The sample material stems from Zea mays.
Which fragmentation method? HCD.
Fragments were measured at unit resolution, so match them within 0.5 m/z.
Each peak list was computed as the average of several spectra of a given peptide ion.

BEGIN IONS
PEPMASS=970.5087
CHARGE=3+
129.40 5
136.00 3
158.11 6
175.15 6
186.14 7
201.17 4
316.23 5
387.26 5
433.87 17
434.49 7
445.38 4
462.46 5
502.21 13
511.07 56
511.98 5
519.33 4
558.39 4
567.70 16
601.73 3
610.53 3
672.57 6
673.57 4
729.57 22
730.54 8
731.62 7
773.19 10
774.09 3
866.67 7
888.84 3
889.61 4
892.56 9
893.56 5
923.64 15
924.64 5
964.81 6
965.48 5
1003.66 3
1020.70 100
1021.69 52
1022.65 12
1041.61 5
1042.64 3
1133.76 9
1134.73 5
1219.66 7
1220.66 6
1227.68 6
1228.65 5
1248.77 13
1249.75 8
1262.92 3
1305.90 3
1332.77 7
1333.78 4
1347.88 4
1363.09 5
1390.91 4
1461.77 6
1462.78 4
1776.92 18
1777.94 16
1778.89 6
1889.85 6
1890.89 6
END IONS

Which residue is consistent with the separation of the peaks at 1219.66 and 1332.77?
Measured gap 113.11 versus residue mass 113.08: a match to leucine or isoleucine (L/I).

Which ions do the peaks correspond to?
y1 at 175.15; b2 at 186.14; b4 at 387.26; y8^2 at 433.87; y9^2 at 462.46; y10^2 at 511.07; y11^2 at 567.70; b11^2 at 610.53; y6 at 672.57; y7 at 729.57; y7 iso1 at 730.54; b14-18^2 at 773.19; y8 at 866.67; b8 at 892.56; b8 iso1 at 893.56; y9 at 923.64; y9 iso1 at 924.64; y10-17 at 1003.66; y10 at 1020.70; y10 iso1 at 1021.69; y11 at 1133.76; y11 iso1 at 1134.73; b11 at 1219.66; b11 iso1 at 1220.66; y12 at 1248.77; y12 iso1 at 1249.75; y24^2 at 1305.90; b12 at 1332.77; b12 iso1 at 1333.78; y13 at 1347.88; y25^2 at 1363.09; b13 at 1461.77; b13 iso1 at 1462.78; b16 at 1776.92; b16 iso1 at 1777.94

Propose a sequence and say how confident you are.
NANSYSVRPTEIETVDIPGHGGIITLR
Confidence: 0.99

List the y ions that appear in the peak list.
y1, y6, y7, y8, y9, y10, y11, y12, y13, y24 and y25.

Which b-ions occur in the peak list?
b2, b4, b8, b11, b12, b13 and b16.

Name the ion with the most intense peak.
mz=1020.70; ion=y10; description=the last 10 residues (PGHGGIITLR), charge 1+

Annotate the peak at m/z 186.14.
Ion: b2. m/z: 186.14. Corresponds to the first 2 residues (NA), charge 1+.